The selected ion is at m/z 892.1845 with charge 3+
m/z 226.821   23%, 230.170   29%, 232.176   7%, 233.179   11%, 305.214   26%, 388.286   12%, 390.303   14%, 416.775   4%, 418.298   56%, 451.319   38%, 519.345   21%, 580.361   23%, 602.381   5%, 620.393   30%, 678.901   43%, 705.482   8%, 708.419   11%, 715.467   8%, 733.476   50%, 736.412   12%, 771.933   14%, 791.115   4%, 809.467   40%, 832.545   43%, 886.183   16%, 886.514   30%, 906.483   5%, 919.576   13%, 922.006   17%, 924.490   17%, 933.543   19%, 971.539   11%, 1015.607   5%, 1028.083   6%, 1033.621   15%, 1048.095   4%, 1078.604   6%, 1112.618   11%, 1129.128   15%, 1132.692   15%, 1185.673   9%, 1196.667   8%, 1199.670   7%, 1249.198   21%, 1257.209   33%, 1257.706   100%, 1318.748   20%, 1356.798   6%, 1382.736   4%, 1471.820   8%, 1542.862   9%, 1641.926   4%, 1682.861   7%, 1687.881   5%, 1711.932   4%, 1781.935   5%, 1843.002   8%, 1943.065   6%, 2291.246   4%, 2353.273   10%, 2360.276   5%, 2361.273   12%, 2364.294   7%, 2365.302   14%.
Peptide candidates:
1. [+304.2071]-LTTLVSNVADK[+304.2071]DTQEK[+304.2071], probability 0.99
Modifications: a TMTpro tag on the N-terminus, a TMTpro tag on K11 and a TMTpro tag on K16
Formula: C98[13C]21H203N23[15N]6O38
Precursor error: -2.0 ppm
Share of listed intensity explained: 67%
Backbone bonds with an ion: 15 of 15
From protein: Serine protein kinase (prkA, Q6MR70)
Location: 638-653
Order taken from the database: none
Peak identities:
m/z 226.821   23% n/a, 230.170   29% n/a, 232.176   7% n/a, 233.179   11% n/a, 305.214   26% tag ion, 388.286   12% n/a, 390.303   14% a1, 416.775   4% n/a, 418.298   56% b1, 451.319   38% y1, 519.345   21% b2, 580.361   23% y2, 602.381   5% b3-H2O, 620.393   30% b3, 678.901   43% y6++, 705.482   8% a4, 708.419   11% y3, 715.467   8% b4-H2O, 733.476   50% b4, 736.412   12% y7++, 771.933   14% y8++, 791.115   4% n/a, 809.467   40% y4, 832.545   43% b5, 886.183   16% p-H2O+++, 886.514   30% p-NH3+++, 906.483   5% y5-H2O, 919.576   13% b6, 922.006   17% y11++, 924.490   17% y5, 933.543   19% b12++, 971.539   11% y12++, 1015.607   5% b7-H2O, 1028.083   6% y13++, 1033.621   15% b7, 1048.095   4% b14++, 1078.604   6% y14++, 1112.618   11% b15++, 1129.128   15% y15++, 1132.692   15% b8, 1185.673   9% n/a, 1196.667   8% n/a, 1199.670   7% n/a, 1249.198   21% n/a, 1257.209   33% n/a, 1257.706   100% n/a, 1318.748   20% b10, 1356.798   6% y6, 1382.736   4% n/a, 1471.820   8% y7, 1542.862   9% y8, 1641.926   4% y9, 1682.861   7% n/a, 1687.881   5% n/a, 1711.932   4% n/a, 1781.935   5% n/a, 1843.002   8% y11, 1943.065   6% n/a, 2291.246   4% n/a, 2353.273   10% n/a, 2360.276   5% n/a, 2361.273   12% n/a, 2364.294   7% n/a, 2365.302   14% n/a.

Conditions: The biological material was derived from Bdellovibrio bacteriovorus HD100. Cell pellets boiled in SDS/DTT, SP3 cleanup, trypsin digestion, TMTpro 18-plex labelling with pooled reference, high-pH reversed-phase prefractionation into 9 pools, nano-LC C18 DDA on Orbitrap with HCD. Sample conditions: strain: HD100 and K-12 MG1655; material: cell pellet; genotype: wild type; medium: Ca/HEPES buffer. Cleaved with trypsin. Spectra were acquired on Orbitrap Fusion Lumos.